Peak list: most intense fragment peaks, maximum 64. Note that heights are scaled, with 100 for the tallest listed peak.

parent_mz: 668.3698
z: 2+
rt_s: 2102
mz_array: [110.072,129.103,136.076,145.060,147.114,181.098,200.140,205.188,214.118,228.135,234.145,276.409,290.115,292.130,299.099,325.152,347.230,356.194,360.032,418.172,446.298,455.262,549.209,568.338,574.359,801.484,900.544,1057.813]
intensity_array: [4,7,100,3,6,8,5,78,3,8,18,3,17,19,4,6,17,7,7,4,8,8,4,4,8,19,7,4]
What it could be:
  GSYQVNLQVLSK (0.99)
PTMs: none; Molecular formula: C59H98N16O19; Bond coverage: 8 of 11; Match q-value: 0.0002; From protein: Aspartate carbamoyltransferase catalytic subunit (pyrB, Q8U373); Protein positions: 246-257; Organism: Pyrococcus furiosus; Precursor neutral mass: 1334.725 Da
Peaks accounted for: 147.114 = y1, 234.145 = y2, 347.230 = y3, 446.298 = y4, 574.359 = y5, 801.484 = y7, 900.544 = y8, 145.060 = b2, 129.103 = y1-H2O, 290.115 = b3-H2O, 418.172 = b4-H2O, 200.140 = int QV-CO, 214.118 = int VN, 228.135 = int QV, 292.130 = int YQ, 356.194 = int NLQ, 455.262 = int QVNL, 136.076 = imm. Y

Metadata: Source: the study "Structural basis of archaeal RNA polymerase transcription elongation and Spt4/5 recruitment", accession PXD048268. The sample comes from Pyrococcus furiosus. Recorded for this sample: strain: HisOnly; material: His-tag affinity eluate from cell lysate; genotype: plasmid expressing 6xHis-tag only; treatment: pulldown bait: His-tag only (control); time: 12 hours growth; medium: half-strength SME with yeast extract, peptone, pyruvate; setting: 95 °C, anaerobic. Peptides were generated by digestion with trypsin. MS instrument: Q Exactive HF.